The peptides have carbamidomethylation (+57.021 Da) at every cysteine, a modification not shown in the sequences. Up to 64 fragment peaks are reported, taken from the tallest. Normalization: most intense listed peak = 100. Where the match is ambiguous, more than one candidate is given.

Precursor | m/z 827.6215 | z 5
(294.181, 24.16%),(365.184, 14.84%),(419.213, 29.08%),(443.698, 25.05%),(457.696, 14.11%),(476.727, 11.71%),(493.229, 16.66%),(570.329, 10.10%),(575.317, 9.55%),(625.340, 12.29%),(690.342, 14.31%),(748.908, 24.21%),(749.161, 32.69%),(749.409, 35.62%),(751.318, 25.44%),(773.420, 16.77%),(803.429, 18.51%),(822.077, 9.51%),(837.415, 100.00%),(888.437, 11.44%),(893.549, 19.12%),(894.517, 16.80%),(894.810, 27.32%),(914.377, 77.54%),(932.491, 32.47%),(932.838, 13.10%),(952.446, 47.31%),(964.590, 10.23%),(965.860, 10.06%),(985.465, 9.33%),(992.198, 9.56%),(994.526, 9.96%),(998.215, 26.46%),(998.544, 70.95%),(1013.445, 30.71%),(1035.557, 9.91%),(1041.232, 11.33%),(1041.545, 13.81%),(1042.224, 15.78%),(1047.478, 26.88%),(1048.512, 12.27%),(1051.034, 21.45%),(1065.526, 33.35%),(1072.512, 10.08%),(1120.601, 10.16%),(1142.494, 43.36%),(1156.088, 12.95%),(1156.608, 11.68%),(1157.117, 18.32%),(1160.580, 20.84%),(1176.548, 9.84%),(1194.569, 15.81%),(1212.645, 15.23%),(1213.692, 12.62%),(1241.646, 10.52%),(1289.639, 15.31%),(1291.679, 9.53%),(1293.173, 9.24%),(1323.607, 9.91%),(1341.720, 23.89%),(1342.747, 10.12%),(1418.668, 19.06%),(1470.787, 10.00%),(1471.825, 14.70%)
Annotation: 294.181 = y2+ +FK | 570.329 = y4+ +YI | 893.549 = y7+ +PIL | 964.590 = y8+ +A | 1341.720 = y11+ +ETF | 1470.787 = y12+ +E | 1120.601 = y19++ | 1156.088 = y20++ +A | 1212.645 = y21++ +L | 1291.679 = y23++ +TG | 965.860 = y26+++ +TIV | 998.215 = y27+++ +P | 1041.232 = y28+++ +E | 751.318 = b7+ | 914.377 = b8+ +Y | 457.696 = b8++ | 1013.445 = b9+ +V | 1142.494 = b10+ +E | 998.544 = y27+++ 13C
Best match: VMDHPGNYVEPTIVTGLAHDAPIVHEETFAPILYIFK
Certainty: 90%
PTMs: none
Precursor error: -6.3 ppm
Intensity explained: 34%
Order not fixed by the main ion series: V1-N7, T12-V14, T15-G16, H19-H25, E27-F29, P31-L33, Y34-I35, F36-K37
Likely also present: AFKDIDIEDLEELDPDFIM[Oxidation]AK, charge 3, m/z 828.40; its peaks: 365.184 = y3+ | 575.317 = b5+ | 625.340 = y5+ | 690.342 = b6+ | 803.429 = b7+ | 837.415 = y7+ | 952.446 = y8+ | 1065.526 = y9+ | 1160.580 = b10+ | 1194.569 = y10+ | 1323.607 = y11+ | 1418.668 = b12+

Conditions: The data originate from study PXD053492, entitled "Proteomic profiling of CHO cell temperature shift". Sample from Cricetulus griseus. Experimental condition: strain: CHO-K1 (monoclonal antibody producing); material: cells; medium: SFM-II; treatment: 37 °C (no shift). Proteins were subjected to digestion with trypsin. Peptides were fragmented with HCD and the spectra were recorded on Orbitrap Eclipse.